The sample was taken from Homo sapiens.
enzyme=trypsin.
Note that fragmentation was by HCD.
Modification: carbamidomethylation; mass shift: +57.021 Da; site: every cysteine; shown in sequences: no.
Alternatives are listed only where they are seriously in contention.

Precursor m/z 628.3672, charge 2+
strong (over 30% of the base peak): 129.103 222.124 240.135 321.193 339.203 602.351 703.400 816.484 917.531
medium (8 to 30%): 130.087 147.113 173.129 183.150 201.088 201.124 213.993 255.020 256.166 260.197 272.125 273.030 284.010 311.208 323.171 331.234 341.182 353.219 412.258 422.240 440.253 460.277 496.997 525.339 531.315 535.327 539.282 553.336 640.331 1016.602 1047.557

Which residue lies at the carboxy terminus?
K, lysine.

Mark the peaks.
129.103 (y1-H2O) | 130.087 (y1-NH3) | 147.113 (y1) | 173.129 (int(VT-CO)) | 201.088 (int(AE)) | 201.124 (int(VT)) | 222.124 (b2-H2O) | 240.135 (b2) | 260.197 (y2) | 272.125 (int(AAE)) | 311.208 (a3) | 321.193 (b3-H2O) | 331.234 (y3) | 339.203 (b3) | 412.258 (a4) | 422.240 (b4-H2O) | 440.253 (b4) | 460.277 (y4) | 525.339 (a5) | 531.315 (y5) | 535.327 (b5-H2O) | 553.336 (b5) | 602.351 (y6) | 703.400 (y7) | 816.484 (y8) | 917.531 (y9) | 1016.602 (y10)

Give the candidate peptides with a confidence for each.
1) [-17.0265]-QKVTLTAAEALK - confident

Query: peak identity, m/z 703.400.
The ion y7 accounts for m/z 703.400: the last 7 residues (TAAEALK), charge 1+.

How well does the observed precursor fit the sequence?
Calc. m/z 628.3665, error +1.2 ppm.

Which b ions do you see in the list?
b2, b3, b4 and b5.